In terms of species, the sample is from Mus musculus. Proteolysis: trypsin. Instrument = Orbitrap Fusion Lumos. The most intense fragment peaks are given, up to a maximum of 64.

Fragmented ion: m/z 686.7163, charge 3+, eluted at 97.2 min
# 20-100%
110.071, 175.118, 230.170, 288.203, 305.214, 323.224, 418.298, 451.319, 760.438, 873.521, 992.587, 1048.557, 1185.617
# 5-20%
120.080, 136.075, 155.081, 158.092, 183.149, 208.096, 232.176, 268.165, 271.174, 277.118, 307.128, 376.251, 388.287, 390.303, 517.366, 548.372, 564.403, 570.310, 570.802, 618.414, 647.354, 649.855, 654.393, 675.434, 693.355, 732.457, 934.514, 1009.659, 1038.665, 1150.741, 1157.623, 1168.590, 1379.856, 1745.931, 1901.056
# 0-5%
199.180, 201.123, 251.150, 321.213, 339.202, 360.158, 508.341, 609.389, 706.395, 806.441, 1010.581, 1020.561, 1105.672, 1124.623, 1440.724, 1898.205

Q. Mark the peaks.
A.
mz,ion
175.12,y1
288.20,y2
647.35,y5
760.44,y6
873.52,y7
1010.58,y8
1124.62,y9
1440.72,y13
418.30,b1
517.37,b2
618.41,b3
675.43,b4
732.46,b5
934.51,b7
1048.56,b8
1185.62,b9
649.86,b10(2+)
706.40,b11(2+)
158.09,y1-NH3
271.17,y2-NH3
1168.59,b9-NH3
390.30,a1
1020.56,a8
1157.62,a9
201.12,int(VT)
251.15,int(HL)
360.16,int(LMD)
110.07,immonium H
305.21,whole tag

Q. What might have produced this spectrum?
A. [+304.2071]-IVTGGSDNHLILMDLR (prob. 99%)

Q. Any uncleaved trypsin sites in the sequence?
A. The peptide contains none.

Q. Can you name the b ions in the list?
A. b1, b2, b3, b4, b5, b7, b8, b9, b10 and b11.

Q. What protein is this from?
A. Serine hydroxymethyltransferase, cytosolic (Shmt1, P50431), residues 343 to 358.

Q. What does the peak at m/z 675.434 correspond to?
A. m/z 675.434 = b4; the first 4 residues (IVTG), charge 1+.